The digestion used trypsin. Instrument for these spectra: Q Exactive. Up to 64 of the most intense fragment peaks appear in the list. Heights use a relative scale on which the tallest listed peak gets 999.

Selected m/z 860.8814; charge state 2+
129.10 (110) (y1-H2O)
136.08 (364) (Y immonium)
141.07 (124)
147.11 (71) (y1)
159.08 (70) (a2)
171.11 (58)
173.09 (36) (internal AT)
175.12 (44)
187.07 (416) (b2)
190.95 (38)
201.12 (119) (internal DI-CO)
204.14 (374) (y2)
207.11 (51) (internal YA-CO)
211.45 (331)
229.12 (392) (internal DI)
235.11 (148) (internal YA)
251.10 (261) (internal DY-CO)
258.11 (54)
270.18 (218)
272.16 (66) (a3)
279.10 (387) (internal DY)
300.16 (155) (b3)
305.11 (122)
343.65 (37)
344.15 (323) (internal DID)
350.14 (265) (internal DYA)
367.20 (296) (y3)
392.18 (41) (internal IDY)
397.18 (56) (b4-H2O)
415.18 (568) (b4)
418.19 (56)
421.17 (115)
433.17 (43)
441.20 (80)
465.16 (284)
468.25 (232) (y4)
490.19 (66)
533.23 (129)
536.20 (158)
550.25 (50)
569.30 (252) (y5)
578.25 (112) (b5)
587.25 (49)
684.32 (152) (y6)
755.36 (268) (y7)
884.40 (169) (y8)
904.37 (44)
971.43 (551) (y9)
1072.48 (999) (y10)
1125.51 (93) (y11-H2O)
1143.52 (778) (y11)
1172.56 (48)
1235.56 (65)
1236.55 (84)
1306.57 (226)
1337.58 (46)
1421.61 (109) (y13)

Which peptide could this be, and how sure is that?
ADIDYATSEADTTYGK - almost certain